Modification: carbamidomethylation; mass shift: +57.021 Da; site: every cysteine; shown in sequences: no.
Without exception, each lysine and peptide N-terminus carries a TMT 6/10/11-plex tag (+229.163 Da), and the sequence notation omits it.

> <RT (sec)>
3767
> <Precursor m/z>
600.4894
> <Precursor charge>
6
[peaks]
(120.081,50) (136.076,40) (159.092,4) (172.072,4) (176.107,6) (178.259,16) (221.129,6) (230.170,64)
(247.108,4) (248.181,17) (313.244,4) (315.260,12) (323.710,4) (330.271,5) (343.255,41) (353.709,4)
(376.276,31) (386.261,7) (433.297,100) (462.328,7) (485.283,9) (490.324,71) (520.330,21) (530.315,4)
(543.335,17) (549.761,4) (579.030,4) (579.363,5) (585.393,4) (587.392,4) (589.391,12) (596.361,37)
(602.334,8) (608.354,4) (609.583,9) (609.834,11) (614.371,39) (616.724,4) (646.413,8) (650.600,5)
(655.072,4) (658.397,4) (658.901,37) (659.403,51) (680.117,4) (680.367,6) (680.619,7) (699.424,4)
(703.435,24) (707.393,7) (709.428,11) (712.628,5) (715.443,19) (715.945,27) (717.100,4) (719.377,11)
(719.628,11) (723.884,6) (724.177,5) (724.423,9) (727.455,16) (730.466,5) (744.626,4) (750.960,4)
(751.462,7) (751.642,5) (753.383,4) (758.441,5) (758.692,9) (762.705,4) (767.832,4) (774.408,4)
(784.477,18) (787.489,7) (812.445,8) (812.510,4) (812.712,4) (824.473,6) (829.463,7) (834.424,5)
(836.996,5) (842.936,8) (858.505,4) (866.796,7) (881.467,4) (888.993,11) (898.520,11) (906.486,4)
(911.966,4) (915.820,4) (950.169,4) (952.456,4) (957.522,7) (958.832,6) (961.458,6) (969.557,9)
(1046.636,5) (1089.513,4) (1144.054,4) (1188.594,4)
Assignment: IFVGGIKEDTEEHHLRDYFEQYGK
Match confidence: confident, 99%
Calculated mass: 3596.8872 Da
Precursor error: +1.5 ppm
Bond coverage: 18 of 23
Observed mass: 3596.893 Da
Peak labels: 376.28 y1+ | 433.30 y2+ | 596.36 y3+ | 724.42 y4+ | 774.41 y10++ | 842.94 y11++ | 343.26 b1+ | 490.32 b2+ | 589.39 b3+ | 646.41 b4+ | 703.44 b5+ | 587.39 b7++ | 709.43 b9++ | 824.47 b11++ | 888.99 b12++ | 957.52 b13++ | 812.45 b17+++ | 866.80 b18+++ | 915.82 b19+++ | 958.83 b20+++ | 707.39 y4-NH3+ | 834.42 y11-NH3++ | 315.26 a1+ | 462.33 a2+ | 585.39 int GGIK | 602.33 int KED | 120.08 imm F | 136.08 imm Y | 230.17 cleaved tag

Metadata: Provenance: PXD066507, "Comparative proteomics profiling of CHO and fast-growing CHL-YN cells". The sample was prepared from Cricetulus griseus. Recorded for this sample: tmt channels: CHO-K1-IgG cells, CHL-YN-IgG cells, lung tissue (triplicates); fraction: 12. Proteins were subjected to digestion with trypsin. Acquired on Orbitrap Fusion Lumos with HCD.